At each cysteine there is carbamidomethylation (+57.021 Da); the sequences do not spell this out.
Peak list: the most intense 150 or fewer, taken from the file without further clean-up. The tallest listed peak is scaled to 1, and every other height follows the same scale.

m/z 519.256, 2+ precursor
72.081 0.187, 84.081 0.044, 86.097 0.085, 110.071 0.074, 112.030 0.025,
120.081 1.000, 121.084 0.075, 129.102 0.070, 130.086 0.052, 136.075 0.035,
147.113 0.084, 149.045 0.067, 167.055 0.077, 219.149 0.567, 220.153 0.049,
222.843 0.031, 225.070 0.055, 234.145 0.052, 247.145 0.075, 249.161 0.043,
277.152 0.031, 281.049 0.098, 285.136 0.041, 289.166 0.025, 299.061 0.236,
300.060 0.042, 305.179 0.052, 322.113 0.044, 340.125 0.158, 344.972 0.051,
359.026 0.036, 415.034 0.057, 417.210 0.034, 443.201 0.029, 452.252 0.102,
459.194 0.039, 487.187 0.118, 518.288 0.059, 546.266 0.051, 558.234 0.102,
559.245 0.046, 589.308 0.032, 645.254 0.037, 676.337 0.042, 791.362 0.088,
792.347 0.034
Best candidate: FVDSHFASK (confidence 99%)
PTMs: none
Molecular formula: C48H68N12O14
Share of listed intensity explained: 66%
Bonds covered: 7 of 8
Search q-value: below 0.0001
From protein: Dihydroorotase (pyrC, Q97QN4)
Residues: 386-394
Protein's organism: Streptococcus pneumoniae
Measured neutral mass: 1036.497 Da
Annotated peaks:
- 147.113: y1
- 234.145: y2
- 305.179: y3
- 452.252: y4
- 589.308: y5
- 676.337: y6
- 791.362: y7
- 247.145: b2
- 129.102: y1-H2O
- 130.086: y1-NH3
- 219.149: a2
- 285.136: int HF
- 322.113: int DSH-H2O
- 340.125: int DSH
- 443.201: int SHFA
- 72.081: immonium V
- 84.081: immonium K-NH3
- 110.071: immonium H
- 120.081: immonium F
- 121.084: immonium F isotope
- 220.153: a2 isotope

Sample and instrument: Species listed for the study: Streptococcus pneumoniae TIGR4 and Streptococcus pneumoniae D39. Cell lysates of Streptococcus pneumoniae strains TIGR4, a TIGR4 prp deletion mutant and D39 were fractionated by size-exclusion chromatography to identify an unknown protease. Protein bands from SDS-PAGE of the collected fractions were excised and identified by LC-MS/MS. The protein sample was treated with trypsin for digestion. Acquired on Q Exactive HF.